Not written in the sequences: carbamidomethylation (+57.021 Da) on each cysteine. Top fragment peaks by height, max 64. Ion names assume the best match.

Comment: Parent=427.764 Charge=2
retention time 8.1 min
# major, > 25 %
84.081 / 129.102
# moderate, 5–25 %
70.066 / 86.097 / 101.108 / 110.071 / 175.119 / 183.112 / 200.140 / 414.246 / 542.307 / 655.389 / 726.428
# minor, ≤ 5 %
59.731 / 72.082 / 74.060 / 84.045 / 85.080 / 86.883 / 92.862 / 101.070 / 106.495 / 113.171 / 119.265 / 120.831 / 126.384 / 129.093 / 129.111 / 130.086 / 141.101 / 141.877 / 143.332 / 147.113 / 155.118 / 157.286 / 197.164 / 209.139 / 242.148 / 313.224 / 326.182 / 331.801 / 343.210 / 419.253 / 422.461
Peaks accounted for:
* 175.12 = y1
* 343.21 = y3
* 414.25 = y4
* 542.31 = y5
* 655.39 = y6
* 726.43 = y7
* 200.14 = b2
* 313.22 = b3
* 326.18 = y3-NH3
* 183.11 = b2-NH3
* 101.11 = a1
* 419.25 = prec-NH3²⁺
* 70.07 = imm P
* 84.05 = imm Q-NH3
* 84.08 = imm K-NH3
* 86.10 = imm L/I
* 101.07 = imm Q
Proposed sequence: KAIQAPAR - very high, 99%
Modified residues: none
Molecular formula: C37H67N13O10
Calculated monoisotopic mass: 853.5134 Da
Bond coverage: 6 of 7
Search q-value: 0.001
Observed mass: 853.513 Da
Stretches of unproven order: P6-A7

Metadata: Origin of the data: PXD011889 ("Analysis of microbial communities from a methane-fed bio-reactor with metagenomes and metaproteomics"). Microbial communities from a methane-fed bioreactor using selenate as the electron acceptor were studied to link community members to methane oxidation and selenate reduction. Metagenomes from biological replicates served as the protein database for metaproteomic detection of expressed proteins. Urea lysis with sonication, reduction/alkylation, two-step trypsin digestion, high-pH reverse-phase fractionation pooled into four fractions; nanoLC (EASY-nLC 1000) C18 gradient, NSI, Q Exactive Plus data-dependent MS/MS (top 20). Recorded for this sample: organism: bioreactor microbial community (Methylocystis, Pseudoxanthomonas, Meiothermus); treatment: methane with selenate as electron acceptor. The sample was digested using trypsin. For these measurements the instrument was Q Exactive Plus and fragmentation was done by HCD.